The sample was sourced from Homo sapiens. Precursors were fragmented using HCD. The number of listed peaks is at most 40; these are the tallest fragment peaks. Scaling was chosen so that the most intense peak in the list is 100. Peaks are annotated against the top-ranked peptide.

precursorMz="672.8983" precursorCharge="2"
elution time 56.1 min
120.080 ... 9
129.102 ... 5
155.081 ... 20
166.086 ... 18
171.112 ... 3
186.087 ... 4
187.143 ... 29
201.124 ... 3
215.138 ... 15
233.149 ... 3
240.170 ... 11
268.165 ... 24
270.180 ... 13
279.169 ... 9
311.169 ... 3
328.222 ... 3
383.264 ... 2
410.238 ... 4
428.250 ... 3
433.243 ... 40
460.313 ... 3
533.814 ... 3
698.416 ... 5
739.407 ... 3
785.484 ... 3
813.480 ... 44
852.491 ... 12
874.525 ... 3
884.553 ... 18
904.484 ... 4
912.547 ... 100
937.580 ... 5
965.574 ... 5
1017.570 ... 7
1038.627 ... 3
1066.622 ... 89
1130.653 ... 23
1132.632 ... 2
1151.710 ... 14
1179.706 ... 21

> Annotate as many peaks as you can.
912.547 b8, 1066.622 b10, 813.480 b7, 433.243 y4, 187.143 a2, 268.165 PGI internal, 1130.653 y10, 1179.706 b11, 155.081 PG internal, 884.553 a8, 166.086 y1, 215.138 b2, 1151.710 a11, 120.080 imm. F, 279.169 y2, 1017.570 y9, 904.484 y8, 171.112 GI internal, 785.484 a7, 533.814 b10++, 328.222 b3, 1038.627 a10

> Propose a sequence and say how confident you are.
TIIIRSEVPGIF
Chance of being right: 99%
Competing matches: none found

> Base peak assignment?
m/z 912.547: b8, the first 8 residues (TIIIRSEV), charge 1+.